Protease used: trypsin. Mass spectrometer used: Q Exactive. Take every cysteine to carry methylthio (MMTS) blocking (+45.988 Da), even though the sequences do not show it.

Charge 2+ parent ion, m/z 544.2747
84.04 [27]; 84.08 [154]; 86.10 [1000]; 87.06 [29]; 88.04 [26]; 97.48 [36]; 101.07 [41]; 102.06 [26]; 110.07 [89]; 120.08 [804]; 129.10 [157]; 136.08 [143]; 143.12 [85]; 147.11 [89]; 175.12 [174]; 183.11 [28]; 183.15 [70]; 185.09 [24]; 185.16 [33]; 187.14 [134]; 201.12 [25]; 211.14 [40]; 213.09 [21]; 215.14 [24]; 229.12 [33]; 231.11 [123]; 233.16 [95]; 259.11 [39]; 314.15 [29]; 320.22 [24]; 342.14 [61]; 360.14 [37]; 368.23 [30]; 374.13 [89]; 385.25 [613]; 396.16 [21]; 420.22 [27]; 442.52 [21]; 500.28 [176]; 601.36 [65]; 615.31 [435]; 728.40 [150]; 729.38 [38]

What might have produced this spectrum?
[Gln->pyro-Glu]-QTFLDDPLR (99%)

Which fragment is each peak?
175.12 y1, 385.25 y3, 500.28 y4, 615.31 y5, 728.40 y6, 213.09 b2, 368.23 y3-NH3, 342.14 b3-H2O, 84.04 a1, 185.09 a2, 183.15 int(PL-CO), 201.12 int(LD-CO), 211.14 int(PL), 229.12 int(LD), 86.10 immonium L/I, 88.04 immonium D, 101.07 immonium Q, 120.08 immonium F

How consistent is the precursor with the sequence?
The expected m/z is 544.2746, making the error +0.3 ppm.

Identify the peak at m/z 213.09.
Identity of m/z 213.09: b2 - the first 2 residues (QT), charge 1+.

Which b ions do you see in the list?
b2.

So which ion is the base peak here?
mz=86.10; ion=immonium L/I; description=the immonium ion of leucine or isoleucine